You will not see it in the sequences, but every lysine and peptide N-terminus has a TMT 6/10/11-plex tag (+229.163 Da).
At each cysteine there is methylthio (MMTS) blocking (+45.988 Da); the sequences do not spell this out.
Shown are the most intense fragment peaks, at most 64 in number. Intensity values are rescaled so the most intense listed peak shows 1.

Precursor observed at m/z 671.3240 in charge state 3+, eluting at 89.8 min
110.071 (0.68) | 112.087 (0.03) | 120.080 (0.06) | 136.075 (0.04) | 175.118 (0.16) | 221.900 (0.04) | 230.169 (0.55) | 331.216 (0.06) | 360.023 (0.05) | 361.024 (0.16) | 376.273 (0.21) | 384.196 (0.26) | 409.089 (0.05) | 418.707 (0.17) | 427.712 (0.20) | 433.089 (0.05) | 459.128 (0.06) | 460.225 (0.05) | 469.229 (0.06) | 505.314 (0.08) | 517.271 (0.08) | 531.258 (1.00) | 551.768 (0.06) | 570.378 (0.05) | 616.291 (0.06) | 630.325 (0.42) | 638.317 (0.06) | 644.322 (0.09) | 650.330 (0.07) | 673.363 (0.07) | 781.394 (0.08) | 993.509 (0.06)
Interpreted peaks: H immonium 110.071, F immonium 120.080, cleaved tag 230.169, a1 331.216, y1 376.273, b5^2 384.196, b6-H2O^2 418.707, b6^2 427.712, b7-H2O^2 469.229, y2 505.314, b3 531.258, b8^2 551.768, b9^2 616.291, b4 630.325, y4 781.394, y6-CH4SO 993.509
Top candidate: EGDVHSTFEEM(+15.99)EK (prob. 99%)
Mods: oxidation on M11
Chemical formula: C80[13C]8H136N18[15N]2O31S
Precursor error: -5.4 ppm
Backbone bonds with an ion: 8 of 12
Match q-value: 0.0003
Protein's organism: Rattus norvegicus
Precursor neutral mass: 2010.950 Da

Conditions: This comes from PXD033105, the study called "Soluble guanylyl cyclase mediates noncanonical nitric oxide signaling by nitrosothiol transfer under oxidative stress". Species in the dataset: Mus musculus and Rattus norvegicus. Digestion: trypsin. Source instrument: Q Exactive HF.